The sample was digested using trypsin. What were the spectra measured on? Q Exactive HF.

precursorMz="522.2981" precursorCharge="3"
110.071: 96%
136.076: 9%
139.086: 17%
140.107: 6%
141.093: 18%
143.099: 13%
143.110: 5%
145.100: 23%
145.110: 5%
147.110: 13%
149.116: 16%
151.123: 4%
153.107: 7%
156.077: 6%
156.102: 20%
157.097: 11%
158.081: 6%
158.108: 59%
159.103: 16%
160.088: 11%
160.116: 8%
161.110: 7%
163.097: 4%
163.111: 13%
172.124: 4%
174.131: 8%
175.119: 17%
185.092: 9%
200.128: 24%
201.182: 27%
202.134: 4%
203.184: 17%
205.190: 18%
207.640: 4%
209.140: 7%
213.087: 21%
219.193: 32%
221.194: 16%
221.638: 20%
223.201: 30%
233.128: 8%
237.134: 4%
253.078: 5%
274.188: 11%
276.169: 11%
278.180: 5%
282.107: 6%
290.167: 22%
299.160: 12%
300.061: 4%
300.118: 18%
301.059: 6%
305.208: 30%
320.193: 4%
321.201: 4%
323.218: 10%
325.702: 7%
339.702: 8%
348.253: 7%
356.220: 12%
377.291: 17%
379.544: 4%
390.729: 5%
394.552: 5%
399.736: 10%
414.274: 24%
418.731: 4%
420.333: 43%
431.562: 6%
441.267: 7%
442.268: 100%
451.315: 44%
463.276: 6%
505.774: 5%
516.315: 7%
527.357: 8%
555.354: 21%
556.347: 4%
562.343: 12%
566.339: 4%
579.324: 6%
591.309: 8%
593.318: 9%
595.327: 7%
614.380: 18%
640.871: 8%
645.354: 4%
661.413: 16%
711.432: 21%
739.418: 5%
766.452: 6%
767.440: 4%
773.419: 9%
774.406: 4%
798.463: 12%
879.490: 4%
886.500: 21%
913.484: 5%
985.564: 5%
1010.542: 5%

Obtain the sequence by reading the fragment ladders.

The 3+ precursor at m/z 522.2981 corresponds to a neutral mass of 1563.872 Da.

The y series is read from the C-terminus and starts from water plus a proton (19.018):
y1 451.315: +432.297 = K(+304.21)
y2 614.380: +163.065 = Y
y3 711.432: +97.052 = P
y4 798.463: +87.031 = S
y5 913.484: +115.021 = D
y6 1010.542: +97.058 = P
Gap from the last y ion to MH+: 554.34 = a mass that would fit H + L/I, after taking off the terminal +304.21

b fragments, read from the N-terminus, starting with one proton (1.007):
b1 442.268: +441.261 = H with the terminal +304.21
b2 555.354: +113.086 = L/I
b4 767.440: +212.086 = a mass that would fit D + P

Assigned peptide (itraq8)-HIPDSPYK(itraq8), theoretical mass 1563.887 Da. The mass differences alone cannot distinguish L from I.

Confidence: 0.90
Interpreted peaks: y1 451.315, y2 614.380, y3 711.432, y3^2+ 356.220, y4 798.463, y4^2+ 399.736, y5 913.484, y6 1010.542, y6^2+ 505.774, b1 442.268, b1^2+ 221.638, b2 555.354, b2^2+ 278.180, b4 767.440, y4-18^2+ 390.729, b5-18^2+ 418.731, a1 414.274, a2 527.357, internal PDS-18 282.107, internal PDS 300.118, H immonium 110.071, Y immonium 136.076